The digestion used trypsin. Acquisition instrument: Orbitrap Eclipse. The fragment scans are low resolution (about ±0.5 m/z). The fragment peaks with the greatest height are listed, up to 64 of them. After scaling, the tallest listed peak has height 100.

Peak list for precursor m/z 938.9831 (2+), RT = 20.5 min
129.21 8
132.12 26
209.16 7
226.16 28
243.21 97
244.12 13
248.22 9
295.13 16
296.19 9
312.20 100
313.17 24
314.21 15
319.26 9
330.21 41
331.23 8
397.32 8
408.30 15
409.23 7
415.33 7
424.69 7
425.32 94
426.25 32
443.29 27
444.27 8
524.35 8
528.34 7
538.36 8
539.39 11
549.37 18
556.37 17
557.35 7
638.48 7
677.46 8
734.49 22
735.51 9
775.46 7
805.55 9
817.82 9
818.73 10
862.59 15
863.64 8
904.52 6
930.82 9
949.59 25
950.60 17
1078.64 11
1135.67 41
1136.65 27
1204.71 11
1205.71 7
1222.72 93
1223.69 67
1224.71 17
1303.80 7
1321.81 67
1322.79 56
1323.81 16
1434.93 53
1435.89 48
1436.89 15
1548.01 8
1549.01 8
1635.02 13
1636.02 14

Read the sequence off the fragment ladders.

For precursor m/z 938.9831 and charge 2+: neutral mass 1875.952 Da.

The y ladder begins at 19.018 (water plus a proton) and is read from the C-terminus:
y2 248.22: +229.20 = a gap that may be D + N, or K/Q + T (this step gives no order)
y3 319.26: +71.04 = A
y5 549.37: +230.11 = a gap that may be D + D, or E + T, or M + V (this step gives no order)
y6 677.46: +128.09 = K/Q
y7 734.49: +57.03 = G
y8 805.55: +71.06 = A
y9 862.59: +57.04 = G
y10 949.59: +87.00 = S
y11 1078.64: +129.05 = E
y12 1135.67: +57.03 = G
y13 1222.72: +87.05 = S
y14 1321.81: +99.09 = V
y15 1434.93: +113.12 = L/I
y16 1548.01: +113.08 = L/I
y17 1635.02: +87.01 = S
Subtracting the last y ion from MH+: 241.94 = a gap that may be E + L/I, or K/Q + N (this step gives no order)

b-ion series, N-terminus onward, starting at 1.007 (a proton):
b2 243.21: +242.20 = a gap that may be E + L/I, or K/Q + N (this step gives no order)
b3 330.21: +87.00 = S
b4 443.29: +113.08 = L/I
b5 556.37: +113.08 = L/I

Together the steps give [242.20 Da]SLLVSGESGAG(K/Q)[230.11 Da]A[229.20 Da], with each open stretch written as its mass. L = Leu or Ile.

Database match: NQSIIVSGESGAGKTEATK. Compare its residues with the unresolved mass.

The gap of 242.20 is NQ, calculated 242.102.
The gap of 230.11 is TE, calculated 230.090.
The gap of 229.20 is TK, calculated 229.143.
The peptide's calculated mass is 1875.954 Da.

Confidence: secure
Annotation: y1-H2O = 129.21; b2-NH3 = 226.16; b2 = 243.21; y2 = 248.22; b3-H2O = 312.20; y3 = 319.26; b3 = 330.21; a4 = 415.33; b4-H2O = 425.32; b4-H2O 13C = 426.25; b4 = 443.29; b4 13C = 444.27; a5 = 528.34; b5-H2O = 538.36; b5-NH3 = 539.39; y5 = 549.37; b5 = 556.37; b5 13C = 557.35; b6-NH3 = 638.48; y6 = 677.46; y7 = 734.49; y7 13C = 735.51; y8 = 805.55; y9 = 862.59; y9 13C = 863.64; parent-NH3²⁺ = 930.82; y10 = 949.59; y10 13C = 950.60; y11 = 1078.64; y12 = 1135.67; y12 13C = 1136.65; y13-H2O = 1204.71; y13 = 1222.72; y13 13C = 1223.69; y14-H2O = 1303.80; y14 = 1321.81; y14 13C = 1322.79; y15 = 1434.93; y15 13C = 1435.89; y16 = 1548.01; y16 13C = 1549.01; y17 = 1635.02; y17 13C = 1636.02